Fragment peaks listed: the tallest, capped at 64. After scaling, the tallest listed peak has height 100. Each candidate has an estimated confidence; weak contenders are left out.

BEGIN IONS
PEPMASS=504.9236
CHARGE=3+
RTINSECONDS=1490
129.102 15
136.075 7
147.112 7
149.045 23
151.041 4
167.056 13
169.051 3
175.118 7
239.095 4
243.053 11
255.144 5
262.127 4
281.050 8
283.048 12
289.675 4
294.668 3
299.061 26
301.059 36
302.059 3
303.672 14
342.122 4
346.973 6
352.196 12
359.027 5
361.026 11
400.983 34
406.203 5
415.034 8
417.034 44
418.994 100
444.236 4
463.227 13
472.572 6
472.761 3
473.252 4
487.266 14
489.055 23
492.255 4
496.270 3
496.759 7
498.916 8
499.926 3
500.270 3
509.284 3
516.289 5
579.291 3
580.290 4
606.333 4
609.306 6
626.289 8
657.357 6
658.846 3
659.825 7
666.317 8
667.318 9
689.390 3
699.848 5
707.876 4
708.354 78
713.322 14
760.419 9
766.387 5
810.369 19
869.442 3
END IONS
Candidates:
#1 PPTRGPPPSYGGSSR: 99%
Formula: C65H101N21O21
Precursor error: +0.6 ppm
Explained intensity: 31%
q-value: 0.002
Protein match: RNA-binding motif protein, X chromosome (RBMX, P38159)
Residues: 295-309
Taxon: Homo sapiens
Measured neutral mass: 1511.749 Da
Peptide ends: one end was not made by the enzyme
Residues whose order the peaks leave open: R4-G5, G12-S14
Identified fragments: y1 175.118, y4 406.203, y5 463.227, y6 626.289, y7 713.322, y8 810.369, y12 2+ 609.306, y13 2+ 659.825, y14 2+ 708.354, y14 3+ 472.572, b5 509.284, b5 2+ 255.144, b6 606.333, b6 2+ 303.672, b7 2+ 352.196, b9 2+ 444.236, y14-NH3 2+ 699.848, b5-NH3 492.255, b6-H2O 2+ 294.668, precursor-H2O 3+ 498.916, Y immonium 136.075

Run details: Organism: Homo sapiens. The sample was digested using trypsin. The peptide ions were fragmented by HCD; the mass spectrometer was Orbitrap Fusion Lumos.